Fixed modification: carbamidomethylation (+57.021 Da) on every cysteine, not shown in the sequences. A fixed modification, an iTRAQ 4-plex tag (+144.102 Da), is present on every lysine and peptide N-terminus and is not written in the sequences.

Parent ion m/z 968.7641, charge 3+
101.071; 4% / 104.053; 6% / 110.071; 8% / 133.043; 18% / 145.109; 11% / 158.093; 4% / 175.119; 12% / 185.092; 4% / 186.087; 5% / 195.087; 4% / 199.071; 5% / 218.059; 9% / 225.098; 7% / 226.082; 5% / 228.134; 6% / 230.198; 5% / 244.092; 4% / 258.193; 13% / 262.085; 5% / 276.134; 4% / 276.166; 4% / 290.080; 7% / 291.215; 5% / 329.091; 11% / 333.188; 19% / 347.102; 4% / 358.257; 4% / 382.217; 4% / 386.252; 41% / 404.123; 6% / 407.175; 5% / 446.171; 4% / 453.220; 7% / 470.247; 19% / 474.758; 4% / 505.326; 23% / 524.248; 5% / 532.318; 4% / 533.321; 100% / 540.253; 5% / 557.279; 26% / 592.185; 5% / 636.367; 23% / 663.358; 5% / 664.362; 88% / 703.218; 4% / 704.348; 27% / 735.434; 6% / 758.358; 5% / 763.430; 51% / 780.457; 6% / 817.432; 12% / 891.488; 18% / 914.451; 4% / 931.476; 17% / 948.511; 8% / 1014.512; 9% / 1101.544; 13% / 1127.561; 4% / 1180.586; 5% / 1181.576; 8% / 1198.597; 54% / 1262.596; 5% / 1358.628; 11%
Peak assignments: 175.119 y1 +R; 276.166 y2 +T; 333.188 y3 +G; 470.247 y4 +H; 557.279 y5 +S; 704.348 y6 +F; 817.432 y7 +L; 931.476 y8 +N; 1262.596 y11 +PSM[Oxidation]; 258.193 b1 +L; 386.252 b2 +Q; 533.321 b3 +F; 664.362 b4 +M; 763.430 b5 +V; 891.488 b6 +Q; 948.511 b7 +G; 158.093 y1-NH3; 453.220 y4-NH3; 540.253 y5-NH3; 914.451 y8-NH3; 1014.512 y9-CH4SO; 1101.544 y10-CH4SO; 1198.597 y11-CH4SO; 1358.628 y12-CH4SO; 230.198 a1; 358.257 a2; 505.326 a3; 636.367 a4; 735.434 a5; 185.092 internal PS; 186.087 internal QG; 195.087 internal HG; 218.059 internal GC; 225.098 internal SH; 226.082 internal EN-H2O; 228.134 internal VQ; 244.092 internal EN; 262.085 internal M[Oxidation]N; 276.134 internal QF; 290.080 internal CE; 329.091 internal GCE-H2O; 347.102 internal GCE; 404.123 internal CEN; 407.175 internal QFM; 446.171 internal PSM[Oxidation]N; 101.071 imm(Q); 104.053 imm(M); 110.071 imm(H); 133.043 imm(C(cam)); 145.109 intact tag
Proposed sequence: LQFMVQGCENMCPSM[Oxidation]NLFSHGTR, probable; else LQFMVQGCENM[Oxidation]CPSMNLFSHGTR, unlikely
Same sequence; the site is what is uncertain.
Modified residues: oxidation on M15
Formula: C118[13C]3H190N35[15N]O37S5
Monoisotopic mass: 2903.2767 Da
Explained intensity: 92%
Backbone bonds with an ion: 16 of 22
Protein: Acrosomal protein SP-10 (Acrv1, P50289)
Protein positions: 224-246
Precursor neutral mass: 2903.270 Da
Order not fixed by the main ion series: C8-C12, P13-M15

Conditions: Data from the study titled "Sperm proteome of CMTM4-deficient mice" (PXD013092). Source species: Mus musculus. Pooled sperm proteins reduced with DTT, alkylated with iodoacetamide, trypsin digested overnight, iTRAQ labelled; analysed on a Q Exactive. Sample conditions: material: sperm; itraq mix: Cmtm4 knockout and wild type. Protease used: trypsin. Measured on Q Exactive.